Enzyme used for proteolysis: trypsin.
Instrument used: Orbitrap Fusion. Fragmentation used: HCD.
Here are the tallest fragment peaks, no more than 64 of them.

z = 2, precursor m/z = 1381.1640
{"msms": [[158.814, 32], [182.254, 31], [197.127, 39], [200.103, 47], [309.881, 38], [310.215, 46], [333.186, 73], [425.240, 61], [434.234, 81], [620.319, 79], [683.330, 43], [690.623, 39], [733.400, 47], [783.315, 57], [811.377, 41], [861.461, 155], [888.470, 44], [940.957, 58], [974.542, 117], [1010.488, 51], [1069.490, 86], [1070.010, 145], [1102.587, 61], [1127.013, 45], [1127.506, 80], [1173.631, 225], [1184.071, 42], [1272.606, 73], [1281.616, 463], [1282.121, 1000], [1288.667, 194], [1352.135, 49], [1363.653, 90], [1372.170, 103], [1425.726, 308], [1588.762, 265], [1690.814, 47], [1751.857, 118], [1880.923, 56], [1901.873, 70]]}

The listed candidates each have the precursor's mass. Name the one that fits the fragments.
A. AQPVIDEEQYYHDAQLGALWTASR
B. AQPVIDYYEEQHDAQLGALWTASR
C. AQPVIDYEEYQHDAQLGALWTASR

A, which is AQPVIDEEQYYHDAQLGALWTASR.

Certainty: confident, 99%
Fragment annotation:
m/z 333.186: y(3)
m/z 434.234: y(4)
m/z 620.319: y(5)
m/z 733.400: y(6)
m/z 861.461: y(8)
m/z 974.542: y(9)
m/z 1102.587: y(10)
m/z 1173.631: y(11)
m/z 1288.667: y(12)
m/z 1425.726: y(13)
m/z 1588.762: y(14)
m/z 1751.857: y(15)
m/z 1069.490: y(18) 2+
m/z 1127.013: y(19) 2+
m/z 1281.616: y(22) 2+
m/z 200.103: b(2)
m/z 1010.488: b(9)
m/z 1272.606: y(22)-H2O 2+
m/z 1372.170: parent-H2O 2+
m/z 197.127: PV internal
m/z 310.215: PVI internal
m/z 425.240: PVID internal
m/z 1127.506: y(19) 2+ M+1
m/z 1282.121: y(22) 2+ M+1